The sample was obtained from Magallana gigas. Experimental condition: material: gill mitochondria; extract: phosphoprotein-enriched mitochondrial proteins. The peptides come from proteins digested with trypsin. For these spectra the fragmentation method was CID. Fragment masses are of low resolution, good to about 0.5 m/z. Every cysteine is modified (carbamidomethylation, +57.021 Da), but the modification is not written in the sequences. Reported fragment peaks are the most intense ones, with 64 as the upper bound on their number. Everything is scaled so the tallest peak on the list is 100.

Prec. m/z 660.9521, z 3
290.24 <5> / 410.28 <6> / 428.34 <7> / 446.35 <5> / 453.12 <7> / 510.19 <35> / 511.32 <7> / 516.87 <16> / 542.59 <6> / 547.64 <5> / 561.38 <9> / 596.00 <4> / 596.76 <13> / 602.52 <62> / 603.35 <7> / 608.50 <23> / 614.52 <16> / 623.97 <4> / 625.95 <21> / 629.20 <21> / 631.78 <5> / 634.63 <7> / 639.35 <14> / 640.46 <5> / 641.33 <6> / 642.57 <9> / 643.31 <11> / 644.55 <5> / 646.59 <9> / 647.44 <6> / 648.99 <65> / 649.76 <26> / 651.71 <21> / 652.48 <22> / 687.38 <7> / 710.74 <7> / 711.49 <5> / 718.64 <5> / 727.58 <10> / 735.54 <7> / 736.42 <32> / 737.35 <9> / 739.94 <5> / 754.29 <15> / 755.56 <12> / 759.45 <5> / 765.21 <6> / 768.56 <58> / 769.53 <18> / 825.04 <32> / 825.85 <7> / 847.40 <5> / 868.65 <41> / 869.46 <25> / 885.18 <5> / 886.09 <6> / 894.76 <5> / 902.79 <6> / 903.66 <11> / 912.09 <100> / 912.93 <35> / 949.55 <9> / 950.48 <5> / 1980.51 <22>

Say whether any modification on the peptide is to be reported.
None to report.

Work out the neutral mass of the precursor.
The expression (m/z − 1.00728) × 3 evaluates to 1979.834 Da.

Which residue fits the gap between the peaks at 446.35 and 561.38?
It works out to 115.03, which fits aspartate (D) (residue mass 115.03).

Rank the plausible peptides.
SASSLDKPYYDDEGYDR, confident, 99%

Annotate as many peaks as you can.
290.24 y2; 428.34 b5-H2O; 446.35 b5; 453.12 y3; 510.19 y4; 511.32 y4 isotope; 516.87 y8^2; 561.38 b6; 602.52 y15-H2O^3; 608.50 y15^3; 614.52 b11^2; 639.35 y5; 640.46 y5 isotope; 646.59 y10^2; 710.74 y11^2; 727.58 b13-H2O^2; 736.42 b13^2; 754.29 y6; 759.45 y12-H2O^2; 765.21 b14^2; 768.56 y12^2; 825.04 y13^2; 868.65 y14^2; 912.09 y15^2; 949.55 b9; 950.48 b9 isotope

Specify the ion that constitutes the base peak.
m/z 912.09 corresponds to y15^2, i.e. the last 15 residues (SSLDKPYYDDEGYDR), charge 2+.